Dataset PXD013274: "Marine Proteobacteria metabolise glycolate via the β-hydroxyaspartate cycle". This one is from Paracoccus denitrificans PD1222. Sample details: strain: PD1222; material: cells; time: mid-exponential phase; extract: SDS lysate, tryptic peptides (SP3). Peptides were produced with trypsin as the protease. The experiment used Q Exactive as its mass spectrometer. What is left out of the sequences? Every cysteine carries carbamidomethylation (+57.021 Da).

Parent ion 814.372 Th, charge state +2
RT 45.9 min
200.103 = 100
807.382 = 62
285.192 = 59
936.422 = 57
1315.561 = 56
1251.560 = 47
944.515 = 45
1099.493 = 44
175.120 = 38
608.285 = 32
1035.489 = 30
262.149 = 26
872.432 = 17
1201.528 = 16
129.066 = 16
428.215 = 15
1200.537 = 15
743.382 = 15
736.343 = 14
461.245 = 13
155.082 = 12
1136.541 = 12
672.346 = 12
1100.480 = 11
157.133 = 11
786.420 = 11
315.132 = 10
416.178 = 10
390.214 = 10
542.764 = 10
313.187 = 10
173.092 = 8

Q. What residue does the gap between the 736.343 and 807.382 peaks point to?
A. Subtraction gives 71.039, which matches the residue mass of alanine (A) (71.037).

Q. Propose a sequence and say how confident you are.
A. AGAIDTYEAQM[+15.9949]AQSR - 99%

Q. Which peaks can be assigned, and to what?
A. 129.066 [b2]; 175.120 [y1]; 200.103 [b3]; 262.149 [y2]; 285.192 [a4]; 313.187 [b4]; 390.214 [y3]; 428.215 [b5]; 461.245 [y4]; 608.285 [y5]; 672.346 [y6-64]; 736.343 [y6]; 743.382 [y7-64]; 807.382 [y7]; 936.422 [y8]; 1035.489 [y9-64]; 1099.493 [y9]; 1136.541 [y10-64]; 1200.537 [y10]; 1251.560 [y11-64]; 1315.561 [y11]

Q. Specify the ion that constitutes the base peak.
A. Ion: b3. m/z: 200.103. Corresponds to the first 3 residues (AGA), charge 1+.

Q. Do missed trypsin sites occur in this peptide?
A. No missed sites.

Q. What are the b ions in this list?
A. b2, b3, b4 and b5.

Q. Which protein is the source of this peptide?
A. 3-isopropylmalate dehydratase small subunit (leuD, A1B515), residues 184 to 198.